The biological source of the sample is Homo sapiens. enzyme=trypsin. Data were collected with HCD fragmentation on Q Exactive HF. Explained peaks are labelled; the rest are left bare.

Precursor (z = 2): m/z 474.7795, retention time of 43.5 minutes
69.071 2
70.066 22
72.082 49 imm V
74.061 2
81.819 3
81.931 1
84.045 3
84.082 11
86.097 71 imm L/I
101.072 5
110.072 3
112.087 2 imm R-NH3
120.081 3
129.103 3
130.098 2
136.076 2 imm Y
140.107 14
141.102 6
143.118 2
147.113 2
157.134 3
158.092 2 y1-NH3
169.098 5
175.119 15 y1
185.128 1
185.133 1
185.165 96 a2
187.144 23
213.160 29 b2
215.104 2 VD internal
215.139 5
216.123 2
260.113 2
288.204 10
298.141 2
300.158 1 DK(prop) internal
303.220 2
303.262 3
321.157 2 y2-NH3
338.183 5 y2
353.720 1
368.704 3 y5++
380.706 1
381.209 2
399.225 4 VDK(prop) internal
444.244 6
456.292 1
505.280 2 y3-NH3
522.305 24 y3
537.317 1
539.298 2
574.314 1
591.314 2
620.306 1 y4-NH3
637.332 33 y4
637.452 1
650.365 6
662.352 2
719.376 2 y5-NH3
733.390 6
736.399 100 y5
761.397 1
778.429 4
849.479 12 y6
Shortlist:
- VIVDK(prop)YR - strong, 90%
Intensity explained: 72% | Bonds covered: 6 of 6 | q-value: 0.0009